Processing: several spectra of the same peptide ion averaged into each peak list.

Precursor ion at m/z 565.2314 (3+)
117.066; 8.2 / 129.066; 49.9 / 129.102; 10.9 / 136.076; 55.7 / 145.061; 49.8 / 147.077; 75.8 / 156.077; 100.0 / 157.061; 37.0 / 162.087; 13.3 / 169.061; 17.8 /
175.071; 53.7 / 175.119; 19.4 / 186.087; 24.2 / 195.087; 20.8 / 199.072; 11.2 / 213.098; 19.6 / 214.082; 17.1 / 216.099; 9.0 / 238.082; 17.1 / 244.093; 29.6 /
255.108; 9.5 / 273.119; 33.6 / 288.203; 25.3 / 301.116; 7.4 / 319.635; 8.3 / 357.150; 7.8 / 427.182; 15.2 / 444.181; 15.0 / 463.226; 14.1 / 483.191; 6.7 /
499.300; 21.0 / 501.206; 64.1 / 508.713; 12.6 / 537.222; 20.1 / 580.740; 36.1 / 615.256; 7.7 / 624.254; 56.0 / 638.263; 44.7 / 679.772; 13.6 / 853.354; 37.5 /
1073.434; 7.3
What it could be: {"SSSGQSSGYSQHGSGSGH": "99%"}
Molecular formula: C65H96N24O30; Share of listed intensity explained: 80%; Bonds covered: 12 of 17; Order taken from the database: S3-Q5, S10-Q11, G15-S16
Fragment ions: 156.077 y1, 213.098 y2, 357.150 y4, 444.181 y5, 501.206 y6, 638.263 y7, 319.635 y7^2+, 853.354 y9, 427.182 y9^2+, 508.713 y10^2+, 1073.434 y11, 537.222 y11^2+, 580.740 y12^2+, 624.254 y13^2+, 175.071 b2, 195.087 y2-18, 483.191 y6-18, 615.256 y13-18^2+, 679.772 y14-17^2+, 157.061 b2-18, 244.093 b3-18, 301.116 b4-18, 147.077 a2, 117.066 int. SG-28, 145.061 int. SG, 186.087 int. GQ, 216.099 int. QS, 255.108 int. SGQ-18, 273.119 int. SGQ, 136.076 imm(Y)

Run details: The origin of the sample is Homo sapiens. Fragmentation mode: HCD.